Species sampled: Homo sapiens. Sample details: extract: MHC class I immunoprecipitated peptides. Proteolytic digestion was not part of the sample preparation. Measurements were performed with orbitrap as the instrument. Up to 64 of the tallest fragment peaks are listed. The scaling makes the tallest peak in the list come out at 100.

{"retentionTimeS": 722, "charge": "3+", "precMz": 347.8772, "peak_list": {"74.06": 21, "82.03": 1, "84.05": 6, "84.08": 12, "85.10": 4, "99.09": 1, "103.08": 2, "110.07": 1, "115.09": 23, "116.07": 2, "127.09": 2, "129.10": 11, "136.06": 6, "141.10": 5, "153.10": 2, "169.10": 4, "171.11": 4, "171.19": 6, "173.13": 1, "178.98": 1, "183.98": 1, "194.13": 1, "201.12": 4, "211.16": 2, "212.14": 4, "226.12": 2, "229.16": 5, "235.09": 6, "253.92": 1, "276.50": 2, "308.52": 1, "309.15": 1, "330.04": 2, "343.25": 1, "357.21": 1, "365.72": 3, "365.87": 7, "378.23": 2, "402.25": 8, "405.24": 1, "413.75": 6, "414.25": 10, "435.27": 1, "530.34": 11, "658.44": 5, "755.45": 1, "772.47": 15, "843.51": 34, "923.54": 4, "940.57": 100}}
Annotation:
- 74.06: a1
- 84.08: imm K-NH3
- 141.10: internal PA-CO
- 169.10: internal PA
- 171.11: a2
- 378.23: y6-NH3++
- 402.25: y3
- 413.75: y7-NH3++
- 530.34: y4
- 658.44: y5
- 755.45: y6-NH3
- 772.47: y6
- 843.51: y7
- 923.54: y8-NH3
- 940.57: y8
Candidate peptides:
* TPANKKNRL (firm, 99%)
PTMs: none
Monoisotopic mass: 1040.6091 Da
Share of listed intensity explained: 65%
Cleavages seen: 6 of 8
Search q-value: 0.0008
Source protein: GTPase-activating protein and VPS9 domain-containing protein 1 (GAPVD1, Q14C86)
Position in protein: 470-478
Organism: Homo sapiens